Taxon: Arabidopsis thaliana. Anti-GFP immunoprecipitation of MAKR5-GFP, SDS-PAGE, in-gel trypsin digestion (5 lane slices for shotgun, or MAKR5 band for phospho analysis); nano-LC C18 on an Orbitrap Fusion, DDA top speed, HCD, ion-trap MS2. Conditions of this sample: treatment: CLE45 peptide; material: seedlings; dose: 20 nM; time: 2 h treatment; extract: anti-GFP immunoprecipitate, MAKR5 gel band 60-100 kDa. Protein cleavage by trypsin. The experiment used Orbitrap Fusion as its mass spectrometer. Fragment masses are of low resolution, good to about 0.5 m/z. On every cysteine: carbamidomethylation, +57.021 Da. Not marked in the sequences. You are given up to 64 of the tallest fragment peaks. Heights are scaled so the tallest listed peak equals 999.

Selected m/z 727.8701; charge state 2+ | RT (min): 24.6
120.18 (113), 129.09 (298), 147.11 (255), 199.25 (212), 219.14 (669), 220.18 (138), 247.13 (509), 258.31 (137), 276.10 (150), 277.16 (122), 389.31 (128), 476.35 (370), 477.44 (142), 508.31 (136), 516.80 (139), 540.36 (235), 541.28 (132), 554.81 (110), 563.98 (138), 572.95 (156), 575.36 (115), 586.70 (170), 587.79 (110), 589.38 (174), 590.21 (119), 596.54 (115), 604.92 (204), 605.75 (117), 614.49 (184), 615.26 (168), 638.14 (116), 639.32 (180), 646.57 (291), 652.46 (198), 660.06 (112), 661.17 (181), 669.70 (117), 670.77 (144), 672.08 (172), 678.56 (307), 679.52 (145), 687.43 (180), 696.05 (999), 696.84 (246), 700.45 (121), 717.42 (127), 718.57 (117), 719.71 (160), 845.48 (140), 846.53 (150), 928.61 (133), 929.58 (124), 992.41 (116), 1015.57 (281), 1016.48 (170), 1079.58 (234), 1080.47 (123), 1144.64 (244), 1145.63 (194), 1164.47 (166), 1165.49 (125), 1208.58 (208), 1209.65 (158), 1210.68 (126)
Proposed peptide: VFESM[Oxidation]QQLSNKK
Certainty: secure
Mods: oxidation on M5; Monoisotopic mass: 1453.7235 Da; Error: +1.5 ppm; Matched intensity: 37%; Backbone bonds with an ion: 10 of 11; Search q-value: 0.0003; Precursor neutral mass: 1453.726 Da
Identified fragments:
y1	147.11
y3	389.31
y4	476.35
y5	589.38
y6	717.42
y7	845.48
y8	992.41
y9	1079.58
y9 2+	540.36
y10	1208.58
y10 2+	604.92
y11 2+	678.56
b2	247.13
y1-H2O	129.09
y6-NH3	700.45
a2	219.14
imm F	120.18
y4 M+1	477.44
y9 M+1	1080.47
y10 M+1	1209.65